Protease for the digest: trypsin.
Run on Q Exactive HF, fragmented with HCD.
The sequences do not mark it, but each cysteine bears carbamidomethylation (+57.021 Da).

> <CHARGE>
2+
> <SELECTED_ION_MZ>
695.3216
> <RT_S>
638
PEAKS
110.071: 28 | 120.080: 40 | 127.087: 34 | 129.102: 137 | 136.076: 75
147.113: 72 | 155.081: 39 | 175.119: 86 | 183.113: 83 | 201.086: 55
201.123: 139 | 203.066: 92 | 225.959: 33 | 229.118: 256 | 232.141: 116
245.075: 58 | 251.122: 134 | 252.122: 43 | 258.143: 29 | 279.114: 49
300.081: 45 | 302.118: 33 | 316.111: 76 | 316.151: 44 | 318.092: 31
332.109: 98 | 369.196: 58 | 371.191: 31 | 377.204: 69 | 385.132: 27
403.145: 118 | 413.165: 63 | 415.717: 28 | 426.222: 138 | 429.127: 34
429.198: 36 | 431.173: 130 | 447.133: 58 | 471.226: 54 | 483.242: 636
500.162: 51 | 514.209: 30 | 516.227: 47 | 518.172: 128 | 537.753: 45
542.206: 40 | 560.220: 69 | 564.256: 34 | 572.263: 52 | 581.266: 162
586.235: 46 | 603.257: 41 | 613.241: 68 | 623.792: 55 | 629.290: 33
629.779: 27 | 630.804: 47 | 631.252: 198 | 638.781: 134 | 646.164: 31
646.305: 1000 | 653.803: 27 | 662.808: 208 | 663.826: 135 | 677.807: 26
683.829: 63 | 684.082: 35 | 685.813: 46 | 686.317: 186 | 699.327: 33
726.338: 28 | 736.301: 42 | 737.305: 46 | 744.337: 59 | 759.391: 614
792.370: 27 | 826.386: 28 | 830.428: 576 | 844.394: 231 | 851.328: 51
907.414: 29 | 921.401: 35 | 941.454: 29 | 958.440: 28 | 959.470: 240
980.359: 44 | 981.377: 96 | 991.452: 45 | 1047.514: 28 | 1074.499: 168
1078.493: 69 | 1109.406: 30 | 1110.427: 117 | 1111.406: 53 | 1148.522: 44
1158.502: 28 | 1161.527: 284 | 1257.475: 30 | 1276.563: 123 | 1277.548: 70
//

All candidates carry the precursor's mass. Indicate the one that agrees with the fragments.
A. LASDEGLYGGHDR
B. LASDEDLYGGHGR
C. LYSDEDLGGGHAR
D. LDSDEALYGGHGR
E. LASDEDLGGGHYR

D, peptide LDSDEALYGGHGR. b and y ion matches: 5 for A, 15 for B, 3 for C, 24 for D and 9 for E.

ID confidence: 0.99
Annotated peaks: y1 = 175.119; y2 = 232.141; y3 = 369.196; y4 = 426.222; y5 = 483.242; y6 = 646.305; y7 = 759.391; y8 = 830.428; y8++ = 415.717; y9 = 959.470; y10 = 1074.499; y10++ = 537.753; y11 = 1161.527; y11++ = 581.266; y12 = 1276.563; y12++ = 638.781; b2 = 229.118; b3 = 316.151; b4 = 431.173; b5 = 560.220; b6 = 631.252; b7 = 744.337; b8 = 907.414; b11 = 1158.502; y9-H2O = 941.454; y9-H2O++ = 471.226; y11-H2O++ = 572.263; y12-H2O++ = 629.779; b4-H2O = 413.165; b5-H2O = 542.206; b6-H2O = 613.241; b7-H2O = 726.338; a2 = 201.123; p-H2O++ = 686.317; int EA = 201.086; int DS = 203.066; int DE = 245.075; int DSD-H2O = 300.081; int DEA = 316.111; int DSD = 318.092; int SDE = 332.109; int SDEA = 403.145; int DEAL = 429.198; int DSDE = 447.133; imm(H) = 110.071; imm(Y) = 136.076